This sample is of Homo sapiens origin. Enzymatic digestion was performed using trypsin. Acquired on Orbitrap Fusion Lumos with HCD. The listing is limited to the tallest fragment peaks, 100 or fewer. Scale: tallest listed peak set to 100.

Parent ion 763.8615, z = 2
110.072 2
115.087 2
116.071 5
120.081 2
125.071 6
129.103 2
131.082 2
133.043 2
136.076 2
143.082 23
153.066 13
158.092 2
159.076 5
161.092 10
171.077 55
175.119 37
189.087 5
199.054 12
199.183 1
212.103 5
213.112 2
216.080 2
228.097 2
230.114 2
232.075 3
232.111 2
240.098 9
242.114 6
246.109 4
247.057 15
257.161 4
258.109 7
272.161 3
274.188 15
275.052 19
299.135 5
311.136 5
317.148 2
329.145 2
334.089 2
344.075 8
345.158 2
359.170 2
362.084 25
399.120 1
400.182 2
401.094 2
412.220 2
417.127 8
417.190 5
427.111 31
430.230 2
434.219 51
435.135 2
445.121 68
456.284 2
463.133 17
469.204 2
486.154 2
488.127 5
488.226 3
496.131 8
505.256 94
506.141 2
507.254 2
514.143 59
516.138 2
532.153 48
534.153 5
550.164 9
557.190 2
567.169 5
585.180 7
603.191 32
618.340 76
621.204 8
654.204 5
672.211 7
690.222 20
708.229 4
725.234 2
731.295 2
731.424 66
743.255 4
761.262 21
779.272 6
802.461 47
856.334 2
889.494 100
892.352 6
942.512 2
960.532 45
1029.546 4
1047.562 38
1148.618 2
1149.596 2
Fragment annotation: 131.082: internal-SA-CO, 133.043: a1, 158.092: y1-NH3, 159.076: internal-SA, 161.092: internal-ST-CO, 171.077: internal-ST-H2O, 175.119: y1, 189.087: internal-ST, 212.103: internal-ASA-H2O, 228.097: internal-SAS-H2O, 230.114: internal-ASA, 232.075: internal-AC[+57.0215], 246.109: internal-SAS, 257.161: y2-NH3, 272.161: internal-SAL, 274.188: y2, 317.148: internal-SASA, 345.158: internal-LAC[+57.0215], 417.190: y3-NH3, 434.219: y3, 488.226: y4-NH3, 505.256: y4, 618.340: y5, 731.424: y6, 802.461: y7, 889.494: y8, 942.512: y9-H2O, 960.532: y9, 1029.546: y10-H2O, 1047.562: y10, 1148.618: y11
Putative peptide: C[+57.0215]MSTSASALLAC[+57.0215]VR
Chance of being right: 99%
Modifications: carbamidomethylation on C1 and carbamidomethylation on C12
Molecular formula: C60H107N19O21S3
Calculated mass: 1525.7051 Da
Precursor mass error: +2.2 ppm
Bonds covered: 11 of 13
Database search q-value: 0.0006
Source protein: Talin rod domain-containing protein 1 (TLNRD1, Q9H1K6)
Species: Homo sapiens
Neutral mass: 1525.708 Da
Stretches of unproven order: C1-S3